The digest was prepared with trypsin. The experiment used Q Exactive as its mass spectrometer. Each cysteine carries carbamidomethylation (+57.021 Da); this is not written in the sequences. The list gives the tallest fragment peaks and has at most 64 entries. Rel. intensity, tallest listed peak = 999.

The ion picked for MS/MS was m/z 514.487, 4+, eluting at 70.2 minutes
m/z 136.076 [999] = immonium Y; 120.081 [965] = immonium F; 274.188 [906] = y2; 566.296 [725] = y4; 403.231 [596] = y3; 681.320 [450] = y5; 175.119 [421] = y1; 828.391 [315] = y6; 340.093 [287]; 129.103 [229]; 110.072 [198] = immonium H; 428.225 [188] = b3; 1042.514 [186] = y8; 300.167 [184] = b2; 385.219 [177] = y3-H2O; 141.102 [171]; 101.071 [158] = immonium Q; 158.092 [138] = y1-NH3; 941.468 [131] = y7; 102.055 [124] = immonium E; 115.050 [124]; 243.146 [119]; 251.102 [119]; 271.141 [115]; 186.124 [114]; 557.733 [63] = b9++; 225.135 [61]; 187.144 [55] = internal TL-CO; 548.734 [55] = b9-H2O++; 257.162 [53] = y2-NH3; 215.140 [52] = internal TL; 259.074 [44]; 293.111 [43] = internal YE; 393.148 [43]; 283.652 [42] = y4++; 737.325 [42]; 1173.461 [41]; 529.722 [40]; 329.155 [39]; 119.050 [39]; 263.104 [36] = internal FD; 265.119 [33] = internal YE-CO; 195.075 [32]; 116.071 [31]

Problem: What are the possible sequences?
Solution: GK(gg)QM(ox)EDGHTLFDYEVR - 0.98